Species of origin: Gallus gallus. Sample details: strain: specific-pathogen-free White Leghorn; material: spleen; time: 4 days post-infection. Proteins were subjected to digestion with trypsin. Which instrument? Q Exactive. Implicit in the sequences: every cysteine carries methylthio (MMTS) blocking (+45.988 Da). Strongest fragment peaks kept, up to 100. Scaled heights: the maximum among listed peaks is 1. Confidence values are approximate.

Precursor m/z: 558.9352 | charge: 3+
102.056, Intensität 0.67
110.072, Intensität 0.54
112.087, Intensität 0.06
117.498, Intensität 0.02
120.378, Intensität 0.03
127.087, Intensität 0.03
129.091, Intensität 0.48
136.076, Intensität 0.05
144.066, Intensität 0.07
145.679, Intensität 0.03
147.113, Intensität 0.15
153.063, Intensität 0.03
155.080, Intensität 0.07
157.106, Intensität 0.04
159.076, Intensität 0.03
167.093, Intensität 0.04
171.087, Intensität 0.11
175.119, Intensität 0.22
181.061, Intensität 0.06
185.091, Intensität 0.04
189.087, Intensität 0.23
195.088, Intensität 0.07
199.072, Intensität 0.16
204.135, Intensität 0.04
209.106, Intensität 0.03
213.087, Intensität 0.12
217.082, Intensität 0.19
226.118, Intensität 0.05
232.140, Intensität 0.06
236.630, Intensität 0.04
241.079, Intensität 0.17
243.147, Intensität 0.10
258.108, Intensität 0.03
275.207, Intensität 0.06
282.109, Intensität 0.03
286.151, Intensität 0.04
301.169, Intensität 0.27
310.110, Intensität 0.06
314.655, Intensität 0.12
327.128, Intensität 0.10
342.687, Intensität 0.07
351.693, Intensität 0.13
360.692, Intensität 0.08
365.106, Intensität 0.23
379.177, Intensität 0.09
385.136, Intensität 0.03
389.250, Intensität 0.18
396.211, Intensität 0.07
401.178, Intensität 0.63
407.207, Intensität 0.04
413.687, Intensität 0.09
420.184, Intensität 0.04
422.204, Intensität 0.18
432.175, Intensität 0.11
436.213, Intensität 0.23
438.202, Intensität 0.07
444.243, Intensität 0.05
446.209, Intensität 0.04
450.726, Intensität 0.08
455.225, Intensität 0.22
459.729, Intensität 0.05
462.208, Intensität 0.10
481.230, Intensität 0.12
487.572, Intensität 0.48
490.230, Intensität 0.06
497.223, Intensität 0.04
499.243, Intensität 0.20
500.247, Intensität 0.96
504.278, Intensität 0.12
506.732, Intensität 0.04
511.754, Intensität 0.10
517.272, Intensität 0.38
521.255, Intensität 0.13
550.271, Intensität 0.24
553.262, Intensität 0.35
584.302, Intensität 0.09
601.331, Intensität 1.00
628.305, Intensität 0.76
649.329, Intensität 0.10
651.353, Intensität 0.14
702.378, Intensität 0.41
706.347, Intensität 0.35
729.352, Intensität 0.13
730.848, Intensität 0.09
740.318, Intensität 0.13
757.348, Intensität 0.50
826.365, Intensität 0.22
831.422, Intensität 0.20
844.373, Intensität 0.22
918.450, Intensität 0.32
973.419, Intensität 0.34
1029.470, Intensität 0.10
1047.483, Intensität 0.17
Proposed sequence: REDVQESETPDNKK [99%]
Modified residues: none
Elemental formula: C67H111N21O29
Mass error: -1.1 ppm
From protein: Nucleolar and coiled-body phosphoprotein 1 (NOLC1, A0A8V0Z6M3)
Organism: Gallus gallus
Precursor neutral mass: 1673.784 Da
Residues the ladder does not order: R1-E2
Peak labels: 102.06 E immonium, 112.09 R-NH3 immonium, 147.11 y1, 185.09 internal PD-CO, 189.09 internal ES-CO, 199.07 internal ES-H2O, 213.09 internal PD, 217.08 internal ES, 243.15 internal NK, 258.11 internal QE, 275.21 y2, 286.15 b2, 301.17 y5++, 314.66 b5++, 327.13 internal PDN, 342.69 y6-H2O++, 351.69 y6++, 379.18 b6++, 389.25 y3, 401.18 b3, 407.21 y7-H2O++, 413.69 b7-H2O++, 450.73 y8-H2O++, 455.23 internal PDNK, 459.73 y8++, 500.25 b4, 504.28 y4, 553.26 p-NH3+++, 584.30 y5-NH3, 601.33 y5, 628.31 b5, 702.38 y6, 729.35 a6, 740.32 b6-NH3, 757.35 b6, 826.37 b7-H2O, 831.42 y7, 844.37 b7, 918.45 y8, 973.42 b8